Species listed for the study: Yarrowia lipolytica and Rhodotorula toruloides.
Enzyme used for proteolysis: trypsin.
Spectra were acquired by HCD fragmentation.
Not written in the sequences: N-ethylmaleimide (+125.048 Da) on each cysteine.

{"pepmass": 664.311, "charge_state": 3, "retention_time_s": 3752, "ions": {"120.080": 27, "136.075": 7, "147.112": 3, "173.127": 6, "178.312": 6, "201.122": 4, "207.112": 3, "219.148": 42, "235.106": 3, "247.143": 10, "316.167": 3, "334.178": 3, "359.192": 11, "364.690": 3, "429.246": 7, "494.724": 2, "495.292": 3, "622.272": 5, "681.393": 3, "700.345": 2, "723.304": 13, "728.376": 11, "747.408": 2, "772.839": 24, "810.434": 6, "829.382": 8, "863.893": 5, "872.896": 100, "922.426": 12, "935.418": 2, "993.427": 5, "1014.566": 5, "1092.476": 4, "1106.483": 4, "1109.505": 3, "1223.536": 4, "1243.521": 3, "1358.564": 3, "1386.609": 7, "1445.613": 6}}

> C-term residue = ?
The residue is lysine (K).

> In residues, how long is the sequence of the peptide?
The peptide has 16 residues.

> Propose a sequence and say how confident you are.
1. FVSIVSDHCIENYPDK | 99%

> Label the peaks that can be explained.
y1+: 147.112
y3+: 359.192
y8+: 1106.483
y9+: 1243.521
y9++: 622.272
y10+: 1358.564
y11+: 1445.613
y11++: 723.304
y12++: 772.839
y13++: 829.382
y14++: 872.896
y15++: 922.426
b2+: 247.143
b3+: 334.178
y14-H2O++: 863.893
b3-H2O+: 316.167
b4-H2O+: 429.246
a2+: 219.148
int. SI-CO: 173.127
int. SI: 201.122
F immonium: 120.080
Y immonium: 136.075

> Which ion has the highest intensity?
The ion observed at m/z 872.896 is y14++. It represents the last 14 residues (SIVSDHCIENYPDK), charge 2+.

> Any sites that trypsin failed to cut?
None.